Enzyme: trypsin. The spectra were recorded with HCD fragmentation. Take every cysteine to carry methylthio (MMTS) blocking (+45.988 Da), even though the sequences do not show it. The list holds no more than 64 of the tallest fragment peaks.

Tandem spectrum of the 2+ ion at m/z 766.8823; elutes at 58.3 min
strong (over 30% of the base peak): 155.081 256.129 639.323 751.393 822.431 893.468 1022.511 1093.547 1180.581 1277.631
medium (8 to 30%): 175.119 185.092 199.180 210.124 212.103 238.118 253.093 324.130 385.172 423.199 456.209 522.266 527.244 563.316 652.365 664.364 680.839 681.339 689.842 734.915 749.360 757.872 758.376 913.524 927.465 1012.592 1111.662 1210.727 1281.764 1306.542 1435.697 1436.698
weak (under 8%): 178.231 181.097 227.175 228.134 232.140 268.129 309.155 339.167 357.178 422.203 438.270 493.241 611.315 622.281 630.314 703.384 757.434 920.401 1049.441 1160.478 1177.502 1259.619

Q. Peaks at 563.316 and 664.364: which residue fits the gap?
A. Peak-to-peak difference 101.048; matches threonine (T), residue mass 101.048.

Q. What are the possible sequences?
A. PGTPSAEAASTSSTLR (confidence 0.99)

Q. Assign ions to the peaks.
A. 155.08 -> b2; 175.12 -> y1; 185.09 -> internal PS; 228.13 -> a3; 238.12 -> b3-H2O; 256.13 -> b3; 357.18 -> internal TPSA; 385.17 -> internal PSAE; 422.20 -> b5-H2O; 456.21 -> internal PSAEA; 493.24 -> b6-H2O; 527.24 -> internal PSAEAA; 563.32 -> y5; 622.28 -> b7-H2O; 630.31 -> y13-H2O^2; 639.32 -> y13^2; 664.36 -> y6; 680.84 -> y14-H2O^2; 681.34 -> y14-H2O^2 iso1; 689.84 -> y14^2; 751.39 -> y7; 757.87 -> precursor-H2O^2; 758.38 -> precursor-H2O^2 iso1; 822.43 -> y8; 893.47 -> y9; 1022.51 -> y10; 1093.55 -> y11; 1180.58 -> y12; 1259.62 -> y13-H2O; 1277.63 -> y13; 1435.70 -> y15; 1436.70 -> y15 iso1

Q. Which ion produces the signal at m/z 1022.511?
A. At m/z 1022.511: y10, corresponding to the last 10 residues (EAASTSSTLR), charge 1+.

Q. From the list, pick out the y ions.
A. y1, y5, y6, y7, y8, y9, y10, y11, y12, y13, y14 and y15.